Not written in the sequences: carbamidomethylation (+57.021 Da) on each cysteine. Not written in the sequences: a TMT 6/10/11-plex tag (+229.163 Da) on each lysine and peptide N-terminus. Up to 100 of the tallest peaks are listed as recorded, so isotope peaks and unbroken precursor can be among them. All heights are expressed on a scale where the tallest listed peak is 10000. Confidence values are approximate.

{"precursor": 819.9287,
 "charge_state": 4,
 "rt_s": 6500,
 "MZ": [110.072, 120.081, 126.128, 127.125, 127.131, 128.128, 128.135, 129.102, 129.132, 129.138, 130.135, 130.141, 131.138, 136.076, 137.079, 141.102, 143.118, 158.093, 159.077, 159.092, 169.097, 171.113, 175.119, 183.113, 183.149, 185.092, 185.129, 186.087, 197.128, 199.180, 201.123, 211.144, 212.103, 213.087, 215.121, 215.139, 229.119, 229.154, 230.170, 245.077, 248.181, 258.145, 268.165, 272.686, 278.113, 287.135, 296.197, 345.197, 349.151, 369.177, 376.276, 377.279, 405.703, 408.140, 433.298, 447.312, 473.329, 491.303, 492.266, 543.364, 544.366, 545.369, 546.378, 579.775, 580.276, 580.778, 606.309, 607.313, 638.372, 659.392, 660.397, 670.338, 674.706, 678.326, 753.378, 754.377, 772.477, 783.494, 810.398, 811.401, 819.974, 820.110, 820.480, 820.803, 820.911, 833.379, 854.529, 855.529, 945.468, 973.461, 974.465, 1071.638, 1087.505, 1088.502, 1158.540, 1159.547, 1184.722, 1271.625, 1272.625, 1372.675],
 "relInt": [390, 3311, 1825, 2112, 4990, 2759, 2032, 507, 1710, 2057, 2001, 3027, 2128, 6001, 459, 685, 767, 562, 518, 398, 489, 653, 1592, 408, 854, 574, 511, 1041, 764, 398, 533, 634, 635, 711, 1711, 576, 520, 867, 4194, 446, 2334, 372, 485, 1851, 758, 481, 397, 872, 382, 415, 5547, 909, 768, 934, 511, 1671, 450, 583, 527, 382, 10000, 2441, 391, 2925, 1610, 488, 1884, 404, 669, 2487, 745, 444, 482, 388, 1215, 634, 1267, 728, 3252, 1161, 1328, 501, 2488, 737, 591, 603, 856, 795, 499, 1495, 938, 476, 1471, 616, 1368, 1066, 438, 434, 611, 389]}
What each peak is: 376.28 y1, 447.31 y2, 544.37 y3, 272.69 y3(2+), 659.39 y4, 772.48 y5, 345.20 b1, 492.27 b2, 606.31 b3, 753.38 b4, 810.40 b5, 973.46 b6, 1087.51 b7, 1158.54 b8, 1271.63 b9, 1372.68 b10, 945.47 a6, 141.10 internal-PA-CO, 143.12 internal-VA-CO, 158.09 internal-NA-CO, 159.08 internal-TG, 169.10 internal-PA, 171.11 internal-VA, 185.09 internal-DP-CO, 185.13 internal-AL, 186.09 internal-NA, 197.13 internal-LT-H2O, 201.12 internal-DL-CO, 213.09 internal-DP, 215.14 internal-LT, 229.12 internal-DL, 245.08 internal-ED, 258.15 internal-VAS, 278.11 internal-YN, 287.14 internal-TGQ, 349.15 internal-YNA, 408.14 internal-YED, 120.08 imm(F), 136.08 imm(Y), 230.17 whole tag, 126.13 tag reporter, 127.13 tag reporter, 127.13 tag reporter, 128.13 tag reporter, 128.14 tag reporter, 129.13 tag reporter, 129.14 tag reporter, 130.14 tag reporter, 130.14 tag reporter, 131.14 tag reporter, 137.08 imm(Y) isotope, 377.28 y1 isotope, 545.37 y3 isotope, 546.38 y3 2nd isotope, 607.31 b3 isotope, 660.40 y4 isotope, 754.38 b4 isotope, 811.40 b5 isotope, 974.47 b6 isotope, 1088.50 b7 isotope, 1159.55 b8 isotope, 1272.63 b9 isotope
Candidate: DFNFGYNALTGQYEDLVASGILDPAK
Chance of being right: 0.99
PTMs: only the fixed ones | Formula: C144[13C]8H228N32[15N]2O46 | Calculated mass: 3275.6756 Da | Backbone bonds with an ion: 15 of 25 | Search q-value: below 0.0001 | Source protein: Chaperonin GroEL 2 (groEL2, Q5N3T6) | Residues: 474-499 | Species: Synechococcus sp. | Neutral mass: 3275.686 Da

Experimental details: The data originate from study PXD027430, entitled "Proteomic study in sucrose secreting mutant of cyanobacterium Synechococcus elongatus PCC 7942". This one is from Synechococcus elongatus PCC 7942 = FACHB-805. Sample conditions: strain: PCC 7942. The digestion used trypsin. Acquisition instrument: Q Exactive HF.